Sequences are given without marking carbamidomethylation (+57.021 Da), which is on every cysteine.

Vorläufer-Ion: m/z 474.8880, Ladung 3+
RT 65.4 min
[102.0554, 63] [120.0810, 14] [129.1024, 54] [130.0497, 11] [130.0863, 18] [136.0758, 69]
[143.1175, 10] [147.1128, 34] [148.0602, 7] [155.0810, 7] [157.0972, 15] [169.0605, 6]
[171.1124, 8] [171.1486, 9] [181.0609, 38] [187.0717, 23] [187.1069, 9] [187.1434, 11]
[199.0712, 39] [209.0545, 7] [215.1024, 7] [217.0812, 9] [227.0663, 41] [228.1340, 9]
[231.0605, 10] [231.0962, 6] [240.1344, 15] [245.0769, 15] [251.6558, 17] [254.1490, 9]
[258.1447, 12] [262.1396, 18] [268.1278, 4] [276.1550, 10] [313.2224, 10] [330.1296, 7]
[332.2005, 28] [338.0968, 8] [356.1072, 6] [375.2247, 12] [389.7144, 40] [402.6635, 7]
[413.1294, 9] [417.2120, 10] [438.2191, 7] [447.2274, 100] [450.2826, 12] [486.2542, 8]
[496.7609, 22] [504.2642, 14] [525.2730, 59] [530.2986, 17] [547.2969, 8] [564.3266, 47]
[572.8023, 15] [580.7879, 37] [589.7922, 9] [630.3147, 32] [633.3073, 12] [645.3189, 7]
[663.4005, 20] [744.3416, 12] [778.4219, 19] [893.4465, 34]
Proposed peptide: EDEGVDDVNFRK
Confidence: almost certain
Molecular formula: C59H91N17O24; Calculated mass: 1421.6423 Da; Precursor mass error: -0.1 ppm; Explained intensity: 62%; Cleavages seen: 9 of 11; Observed mass: 1421.642 Da
Matched peaks: 147.1128 -> y1 | 450.2826 -> y3 | 564.3266 -> y4 | 663.4005 -> y5 | 332.2005 -> y5²⁺ | 778.4219 -> y6 | 389.7144 -> y6²⁺ | 893.4465 -> y7 | 447.2274 -> y7²⁺ | 496.7609 -> y8²⁺ | 525.2730 -> y9²⁺ | 589.7922 -> y10²⁺ | 245.0769 -> b2 | 129.1024 -> y1-H2O | 130.0863 -> y1-NH3 | 547.2969 -> y4-NH3 | 438.2191 -> y7-H2O²⁺ | 580.7879 -> y10-H2O²⁺ | 227.0663 -> b2-H2O | 356.1072 -> b3-H2O | 413.1294 -> b4-H2O | 102.0554 -> a1 | 217.0812 -> a2 | 157.0972 -> int(GV) | 169.0605 -> int(EG-H2O) | 187.0717 -> int(EG) | 187.1069 -> int(VD-CO) | 215.1024 -> int(VD) | 231.0605 -> int(DD) | 330.1296 -> int(VDD) | 120.0810 -> immonium F

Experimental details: The sample was obtained from Homo sapiens. Conditions of this sample: material: colorectal tissue, microdissected cells (FFPE); clinical group: adenoma. The proteins underwent trypsin digestion. Tandem mass spectra were obtained by HCD.